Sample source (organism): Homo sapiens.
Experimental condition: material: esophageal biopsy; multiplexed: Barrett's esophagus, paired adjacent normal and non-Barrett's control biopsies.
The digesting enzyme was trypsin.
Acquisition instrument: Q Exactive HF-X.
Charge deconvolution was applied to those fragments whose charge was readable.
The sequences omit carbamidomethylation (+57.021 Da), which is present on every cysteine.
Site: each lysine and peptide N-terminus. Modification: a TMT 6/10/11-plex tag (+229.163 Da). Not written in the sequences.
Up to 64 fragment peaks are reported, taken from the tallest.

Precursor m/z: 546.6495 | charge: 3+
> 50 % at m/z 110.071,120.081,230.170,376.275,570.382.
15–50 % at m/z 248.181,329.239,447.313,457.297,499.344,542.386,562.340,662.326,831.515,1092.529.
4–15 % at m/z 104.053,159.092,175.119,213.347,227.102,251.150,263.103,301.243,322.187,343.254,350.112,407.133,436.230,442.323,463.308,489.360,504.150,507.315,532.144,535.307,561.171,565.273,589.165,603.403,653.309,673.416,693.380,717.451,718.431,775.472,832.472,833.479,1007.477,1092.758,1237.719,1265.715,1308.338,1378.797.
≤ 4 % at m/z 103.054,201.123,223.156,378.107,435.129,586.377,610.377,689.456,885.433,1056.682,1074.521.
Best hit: VQIFDLMDAK (prob. 0.99)
Modifications: only the fixed ones; Explained intensity: 45%; Bonds covered: 9 of 9; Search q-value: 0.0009; Source protein: Serine/threonine-protein kinase Nek7 (NEK7, Q8TDX7); Residues: 65-74; Neutral mass: 1636.927 Da; Order not fixed by the main ion series: none
Peak identities: 120.081 (F immonium), 230.170 (cleaved tag), 570.382 (b3), 376.275 (y1), 329.239 (b1), 562.340 (y3), 447.313 (y2), 542.386 (a3), 457.297 (b2), 832.472 (b5), 301.243 (a1), 693.380 (y4), 104.053 (M immonium), 717.451 (b4), 689.456 (a4)